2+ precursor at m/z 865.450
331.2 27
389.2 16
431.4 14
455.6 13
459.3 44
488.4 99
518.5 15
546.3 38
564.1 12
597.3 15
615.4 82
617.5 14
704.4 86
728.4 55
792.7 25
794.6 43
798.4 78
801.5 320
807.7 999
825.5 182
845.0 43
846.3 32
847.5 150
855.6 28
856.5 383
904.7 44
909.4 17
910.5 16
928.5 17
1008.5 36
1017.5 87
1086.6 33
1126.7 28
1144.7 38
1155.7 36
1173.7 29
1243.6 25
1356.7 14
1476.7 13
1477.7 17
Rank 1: (+229.16)-TQSS(+79.97)LTVSEVLTR, highly likely, 95%
Mods: a TMT 6/10/11-plex tag on the N-terminus and phosphorylation on S4 | Protein match: Leucine zipper protein 1 (LUZP1, Q86V48) | Location: 993-1005
Annotation: b1 at 331.2, y3 at 389.2, b2 at 459.3, y4 at 488.4, b3 at 546.3, b4-H3PO4 at 615.4, y6 at 704.4, b5-H3PO4 at 728.4, a5 at 798.4, parent-H2O^2+ at 856.5, y8 at 904.7, b6-H2O at 909.4, b7-H3PO4 at 928.5, b7-H2O at 1008.5, y9 at 1017.5, y10-H3PO4 at 1086.6, b9-H3PO4 at 1144.7, y11-H3PO4 at 1173.7, b10-H3PO4 at 1243.6, b11-H3PO4 at 1356.7

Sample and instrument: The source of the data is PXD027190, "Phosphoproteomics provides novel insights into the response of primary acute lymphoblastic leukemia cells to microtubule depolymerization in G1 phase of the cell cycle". Sample source (organism): Homo sapiens. The study asks which protein expression and phosphorylation changes follow microtubule depolymerization by vincristine in G1-phase primary acute lymphoblastic leukemia cells. Elutriated G1 cells were treated with vehicle or vincristine for 12 h, with or without palbociclib pretreatment to block death induction, in biological triplicate and measured by TMT-multiplexed phosphoproteomics and total proteomics. Sample conditions: strain: ALL-5 primary acute lymphoblastic leukemia cells; material: cells (G1 phase, elutriated); health: acute lymphoblastic leukemia; medium: Iscove's Modified Dulbecco's Medium with supplements; extract: phosphopeptide enriched (TiO2 and Fe-NTA). The protease here was trypsin. Measurements were performed with Orbitrap Fusion Lumos as the instrument. Fragment tolerance: 0.5 m/z.